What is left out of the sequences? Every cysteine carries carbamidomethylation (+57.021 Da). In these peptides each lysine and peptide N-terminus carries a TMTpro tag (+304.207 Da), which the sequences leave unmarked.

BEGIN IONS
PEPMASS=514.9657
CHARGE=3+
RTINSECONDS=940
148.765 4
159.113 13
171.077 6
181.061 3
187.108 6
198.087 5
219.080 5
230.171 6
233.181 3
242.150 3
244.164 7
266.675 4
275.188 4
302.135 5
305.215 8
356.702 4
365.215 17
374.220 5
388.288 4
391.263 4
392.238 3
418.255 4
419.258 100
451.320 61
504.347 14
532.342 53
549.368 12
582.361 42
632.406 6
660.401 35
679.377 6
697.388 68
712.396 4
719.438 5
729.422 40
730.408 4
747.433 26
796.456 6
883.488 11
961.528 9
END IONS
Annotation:
451.320,y1
582.361,y2
697.388,y3
796.456,y4
883.488,y5
419.258,b1
532.342,b2
660.401,b3
747.433,b4
961.528,b6
679.377,y3-18
729.422,b4-18
730.408,b4-17
391.263,a1
504.347,a2
632.406,a3
719.438,a4
159.113,internal SV-28
187.108,internal SV
242.150,internal LQ
302.135,internal SVD
305.215,whole tag
Peptide candidates:
1. NLQSVDMK (almost certain)
Modified residues: only the fixed ones
Elemental formula: C54[13C]14H117N13[15N]4O20S
Calculated mass: 1541.8733 Da
Backbone bonds with an ion: 7 of 7
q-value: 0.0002
Organism: Mus musculus
Neutral mass: 1541.875 Da
Residues whose order the peaks leave open: none

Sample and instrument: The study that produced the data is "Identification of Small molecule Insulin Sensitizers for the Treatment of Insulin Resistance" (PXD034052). Sample source (organism): Mus musculus. The sample: multiplex: pooled TMTpro-16plex channels of mixed experimental conditions. Proteolysis: trypsin. Measured on Orbitrap Eclipse (HCD).